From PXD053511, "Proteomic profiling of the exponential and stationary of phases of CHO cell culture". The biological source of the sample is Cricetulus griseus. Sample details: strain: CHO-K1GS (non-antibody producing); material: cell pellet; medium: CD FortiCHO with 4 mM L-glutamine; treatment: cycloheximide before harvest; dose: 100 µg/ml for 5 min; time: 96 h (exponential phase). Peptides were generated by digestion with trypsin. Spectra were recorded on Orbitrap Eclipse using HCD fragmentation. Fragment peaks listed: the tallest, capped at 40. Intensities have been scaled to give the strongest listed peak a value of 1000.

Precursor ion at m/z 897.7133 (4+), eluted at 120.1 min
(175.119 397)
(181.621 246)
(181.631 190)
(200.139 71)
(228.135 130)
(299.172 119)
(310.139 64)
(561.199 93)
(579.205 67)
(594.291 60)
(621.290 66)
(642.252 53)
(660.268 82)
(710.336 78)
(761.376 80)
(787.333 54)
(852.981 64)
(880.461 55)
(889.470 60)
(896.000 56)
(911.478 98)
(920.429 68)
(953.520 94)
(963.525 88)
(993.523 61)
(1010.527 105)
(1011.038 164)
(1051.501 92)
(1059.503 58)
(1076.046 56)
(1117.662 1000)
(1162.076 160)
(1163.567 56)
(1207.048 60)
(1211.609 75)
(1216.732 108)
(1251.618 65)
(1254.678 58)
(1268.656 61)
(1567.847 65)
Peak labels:
ion	m/z
y1	175.119
int LNA	299.172
b6-H2O	621.290
b7	710.336
y17²⁺	896.000
y19²⁺	1010.527
y19²⁺ isotope	1011.038
y20²⁺	1076.046
y22²⁺	1162.076
y23²⁺	1211.609
Matches: {"(pyro)-QLSPTEAFPVLVGDMDNSGSLNAQIIHQLSPGLR": 0.60}